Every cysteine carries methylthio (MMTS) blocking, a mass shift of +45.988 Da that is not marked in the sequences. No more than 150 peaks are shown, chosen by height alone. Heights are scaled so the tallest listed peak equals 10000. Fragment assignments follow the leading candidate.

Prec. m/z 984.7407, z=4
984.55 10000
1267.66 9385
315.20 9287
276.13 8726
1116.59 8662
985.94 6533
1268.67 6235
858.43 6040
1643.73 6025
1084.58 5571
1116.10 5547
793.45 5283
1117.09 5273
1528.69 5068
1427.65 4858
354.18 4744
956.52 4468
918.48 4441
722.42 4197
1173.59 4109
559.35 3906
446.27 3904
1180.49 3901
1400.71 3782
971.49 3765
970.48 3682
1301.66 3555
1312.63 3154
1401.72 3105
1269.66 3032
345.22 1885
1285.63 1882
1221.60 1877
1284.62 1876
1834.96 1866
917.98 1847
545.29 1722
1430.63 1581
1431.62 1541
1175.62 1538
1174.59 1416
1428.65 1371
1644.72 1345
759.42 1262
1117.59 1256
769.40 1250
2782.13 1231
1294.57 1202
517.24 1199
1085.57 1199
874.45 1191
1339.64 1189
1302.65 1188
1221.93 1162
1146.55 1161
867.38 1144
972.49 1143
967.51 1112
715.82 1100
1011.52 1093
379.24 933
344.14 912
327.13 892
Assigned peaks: 315.20 is y_3; 545.29 is y_5; 759.42 is y_7; 874.45 is y_8; 1116.59 is y_10; 1173.59 is y_11; 1301.66 is y_12; 1400.71 is y_13; 769.40 is y_14 2+; 1834.96 is y_17; 917.98 is y_17 2+; 967.51 is y_18 2+; 1116.10 is y_21 2+; 276.13 is b_2; 1284.62 is y_12-NH3; 1175.62 is y_22-H2O 2+; 354.18 is int QPQ; 517.24 is int PQQY; 1117.59 is y_10 M+1; 1174.59 is y_11 M+1; 1285.63 is y_12-NH3 M+1; 1302.65 is y_12 M+1; 1401.72 is y_13 M+1
What it could be:
1. FQPQQYQEQYDLHPISVPSLHVQGELDTITEPAK (90%)
Calculated mass: 3934.9377 Da | Bonds covered: 13 of 33 | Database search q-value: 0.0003 | Protein's organism: Saccharomyces cerevisiae | Residues whose order the peaks leave open: F1-Q2, P3-H13, P14-S16, P18-L20, E25-L26, T28-I29, T30-E31, P32-K34

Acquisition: The sample was prepared from Saccharomyces cerevisiae. Recorded for this sample: material: whole cell lysate, affinity pulldown eluate; medium: YPD; time: mid-exponential phase. Digested with trypsin. Spectra were acquired on Q Exactive.